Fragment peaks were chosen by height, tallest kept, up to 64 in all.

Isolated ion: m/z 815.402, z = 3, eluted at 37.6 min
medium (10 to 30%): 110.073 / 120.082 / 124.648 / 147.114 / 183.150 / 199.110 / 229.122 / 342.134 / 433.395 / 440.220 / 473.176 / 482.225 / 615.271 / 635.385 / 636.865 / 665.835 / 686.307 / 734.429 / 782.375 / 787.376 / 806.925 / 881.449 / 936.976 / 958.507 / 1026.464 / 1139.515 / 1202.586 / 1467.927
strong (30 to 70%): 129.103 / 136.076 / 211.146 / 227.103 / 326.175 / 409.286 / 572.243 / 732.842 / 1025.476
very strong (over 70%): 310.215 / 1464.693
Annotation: y1 147.114, y8 1025.476, y9 1139.515, y12 1464.693, y12(2+) 732.842, y16(2+) 936.976, b4 473.176, b5 572.243, b7 782.375, b8 881.449, y1-H2O 129.103, internal VPL 310.215, internal PEV 326.175, internal DPE 342.134, internal VPLV 409.286, internal PEVN 440.220, internal PEVPLV 635.385, H immonium 110.073
First choice: MDPEVPLVVPEVNPEDVDWHK
Confidence: strong
Modified residues: none
Elemental formula: C110H166N26O35S
Bond coverage: 8 of 20
Source protein: Aspartate-semialdehyde dehydrogenase (asd, A0A4P6HNH1)
Residues: 103-123

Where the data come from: Sample details: material: cells; genotype: wild type; treatment: electron donor: methanol; dose: 20 mM; medium: sulfate basal medium with cobalt and vitamin B12; time: mid-exponential phase. Proteins were proteolysed with trypsin. Instrument and fragmentation method: Orbitrap Exploris 480, HCD.